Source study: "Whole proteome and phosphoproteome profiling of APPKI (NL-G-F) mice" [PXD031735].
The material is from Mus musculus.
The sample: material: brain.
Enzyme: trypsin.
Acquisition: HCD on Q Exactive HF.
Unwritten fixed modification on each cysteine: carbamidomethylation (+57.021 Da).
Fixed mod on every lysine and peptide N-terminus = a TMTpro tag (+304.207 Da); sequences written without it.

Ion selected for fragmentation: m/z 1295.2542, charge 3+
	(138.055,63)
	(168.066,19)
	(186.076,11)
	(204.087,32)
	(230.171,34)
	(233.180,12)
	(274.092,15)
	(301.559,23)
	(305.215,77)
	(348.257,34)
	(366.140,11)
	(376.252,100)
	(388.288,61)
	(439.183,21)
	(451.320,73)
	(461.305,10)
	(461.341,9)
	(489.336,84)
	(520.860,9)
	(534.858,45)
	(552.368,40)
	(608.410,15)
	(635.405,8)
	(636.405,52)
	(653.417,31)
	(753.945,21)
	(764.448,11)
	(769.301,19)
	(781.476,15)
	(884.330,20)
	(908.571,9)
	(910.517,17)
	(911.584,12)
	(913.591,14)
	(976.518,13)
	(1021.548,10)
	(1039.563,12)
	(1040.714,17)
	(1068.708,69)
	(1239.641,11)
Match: ALFKPPEDSQDDES[+79.9663]DS[+79.9663]DAEEEQTTK (0.85); alternatively ALFKPPEDS[+79.9663]QDDES[+79.9663]DSDAEEEQTTK (0.05); alternatively ALFKPPEDS[+79.9663]QDDESDS[+79.9663]DAEEEQTTK (0.05)
Localization is not certain.
Modifications: phosphorylation on S14 and phosphorylation on S16; Theoretical neutral mass: 3882.7431 Da; Bonds covered: 13 of 24; From protein: THO complex subunit 5 homolog (Thoc5, Q8BKT7); Position in protein: 299-323; Taxon: Mus musculus; Order not fixed by the main ion series: P5-D8, S9-D12, E13-D17, A18-E19
Interpreted peaks, taking the likeliest candidate:
	(138.055,63) (?)
	(168.066,19) (?)
	(186.076,11) (?)
	(204.087,32) (?)
	(230.171,34) (?)
	(233.180,12) (?)
	(274.092,15) (?)
	(301.559,23) (?)
	(305.215,77) (cleaved tag)
	(348.257,34) (a1)
	(366.140,11) (?)
	(376.252,100) (b1)
	(388.288,61) (?)
	(439.183,21) (int. PPED)
	(451.320,73) (y1)
	(461.305,10) (?)
	(461.341,9) (a2)
	(489.336,84) (b2)
	(520.860,9) (?)
	(534.858,45) (b4++)
	(552.368,40) (y2)
	(608.410,15) (a3)
	(635.405,8) (y3-H2O)
	(636.405,52) (b3)
	(653.417,31) (y3)
	(753.945,21) (b8++)
	(764.448,11) (y4-NH3)
	(769.301,19) (?)
	(781.476,15) (y4)
	(884.330,20) (?)
	(908.571,9) (?)
	(910.517,17) (y5)
	(911.584,12) (?)
	(913.591,14) (?)
	(976.518,13) (b12++)
	(1021.548,10) (y6-H2O)
	(1039.563,12) (y6)
	(1040.714,17) (a4)
	(1068.708,69) (b4)
	(1239.641,11) (y8)